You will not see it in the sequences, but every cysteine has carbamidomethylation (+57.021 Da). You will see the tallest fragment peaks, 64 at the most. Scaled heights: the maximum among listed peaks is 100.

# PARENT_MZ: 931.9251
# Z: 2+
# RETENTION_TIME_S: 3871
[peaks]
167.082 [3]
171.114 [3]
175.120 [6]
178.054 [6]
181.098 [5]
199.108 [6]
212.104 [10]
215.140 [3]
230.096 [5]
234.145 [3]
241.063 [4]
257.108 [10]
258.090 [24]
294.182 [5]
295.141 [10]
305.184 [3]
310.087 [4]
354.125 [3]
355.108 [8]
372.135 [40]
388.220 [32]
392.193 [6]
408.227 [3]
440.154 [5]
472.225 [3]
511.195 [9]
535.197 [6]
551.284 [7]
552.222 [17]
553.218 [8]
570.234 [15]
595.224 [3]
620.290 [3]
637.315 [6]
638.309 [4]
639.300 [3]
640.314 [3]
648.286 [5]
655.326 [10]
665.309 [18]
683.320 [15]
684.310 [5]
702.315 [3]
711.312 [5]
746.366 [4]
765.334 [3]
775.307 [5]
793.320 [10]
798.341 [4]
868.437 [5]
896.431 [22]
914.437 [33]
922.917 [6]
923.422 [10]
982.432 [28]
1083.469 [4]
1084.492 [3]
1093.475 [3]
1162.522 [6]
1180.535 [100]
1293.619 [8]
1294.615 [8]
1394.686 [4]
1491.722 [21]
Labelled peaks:
- y2, 234.145
- y4, 388.220
- y5, 551.284
- y6, 711.312
- y7, 798.341
- y9, 982.432
- y10, 1083.469
- y11, 1180.535
- y12, 1293.619
- y14, 1491.722
- y14++, 746.366
- b2, 258.090
- b3, 372.135
- b5, 570.234
- b6, 683.320
- y11-H2O, 1162.522
- y12-H2O++, 638.309
- b3-H2O, 354.125
- b3-NH3, 355.108
- b5-H2O, 552.222
- b6-H2O, 665.309
- a2, 230.096
- a6, 655.326
- p-H2O++, 922.917
- p-NH3++, 923.422
- internal-PT-CO, 171.114
- internal-PT-H2O, 181.098
- internal-PT, 199.108
- internal-PN, 212.104
- internal-TI, 215.140
- y12 13C, 1294.615
Candidate: CPNPTIPTPSSCYPGSK (99%)
PTMs: only the fixed ones
Formula: C79H123N21O27S2
Matched intensity: 67%
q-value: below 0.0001
Neutral mass: 1861.836 Da
Residues the ladder does not order: C1-P2, P4-T5, P9-S10, P14-G15, S16-K17

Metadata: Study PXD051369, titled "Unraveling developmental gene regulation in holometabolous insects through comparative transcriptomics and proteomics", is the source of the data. In terms of species, the sample is from Bombyx mori. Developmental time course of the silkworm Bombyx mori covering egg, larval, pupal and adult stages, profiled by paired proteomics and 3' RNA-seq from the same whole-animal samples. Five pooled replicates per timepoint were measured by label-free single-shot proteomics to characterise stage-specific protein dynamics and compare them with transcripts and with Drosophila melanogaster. Proteolytic enzyme: trypsin. Acquisition details: instrument Orbitrap Exploris 480, fragmentation HCD.